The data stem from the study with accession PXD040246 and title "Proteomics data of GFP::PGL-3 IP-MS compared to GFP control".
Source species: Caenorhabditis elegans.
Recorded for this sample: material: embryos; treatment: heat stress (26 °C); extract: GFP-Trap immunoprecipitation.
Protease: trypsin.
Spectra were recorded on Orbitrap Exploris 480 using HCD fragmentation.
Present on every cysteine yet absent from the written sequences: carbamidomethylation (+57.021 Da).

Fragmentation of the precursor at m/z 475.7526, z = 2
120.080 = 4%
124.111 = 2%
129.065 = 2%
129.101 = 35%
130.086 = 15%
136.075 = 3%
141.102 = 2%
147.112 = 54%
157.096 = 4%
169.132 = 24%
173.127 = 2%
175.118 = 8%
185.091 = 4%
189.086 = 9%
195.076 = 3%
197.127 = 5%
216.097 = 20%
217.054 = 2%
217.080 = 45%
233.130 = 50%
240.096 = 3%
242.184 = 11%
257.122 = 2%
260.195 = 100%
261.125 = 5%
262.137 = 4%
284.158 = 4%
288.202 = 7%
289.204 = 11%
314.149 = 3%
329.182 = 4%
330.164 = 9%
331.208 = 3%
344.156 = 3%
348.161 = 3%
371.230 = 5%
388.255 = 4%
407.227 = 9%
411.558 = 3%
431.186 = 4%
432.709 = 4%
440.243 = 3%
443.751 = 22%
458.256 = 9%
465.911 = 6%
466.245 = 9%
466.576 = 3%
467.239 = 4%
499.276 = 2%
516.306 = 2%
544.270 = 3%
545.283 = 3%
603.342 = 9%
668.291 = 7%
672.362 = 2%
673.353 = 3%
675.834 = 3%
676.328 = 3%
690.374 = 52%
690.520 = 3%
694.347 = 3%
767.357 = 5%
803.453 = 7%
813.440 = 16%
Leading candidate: M(+15.99)ISSQQLK (99%)
Bonds covered: 7 of 7
Protein match: ABC transporter domain-containing protein (abcf-3, Q20306)
Protein positions: 223-230
Observed mass: 949.491 Da
Ion assignments: 260.20 [y2], 147.11 [y1], 690.37 [y6], 233.13 [a2], 129.10 [y1-H2O], 443.75 [prec-CH4SO²⁺], 216.10 [internal SQ], 130.09 [y1-NH3], 242.18 [y2-H2O], 603.34 [y5], 803.45 [y7], 261.13 [b2], 371.23 [y3-NH3], 197.13 [b2-CH4SO], 467.24 [prec-NH3²⁺], 431.19 [internal SSQQ], 284.16 [b3-CH4SO], 388.26 [y3], 348.16 [b3], 344.16 [internal SQQ], 673.35 [y6-NH3], 257.12 [internal QQ], 516.31 [y4], 672.36 [y6-H2O]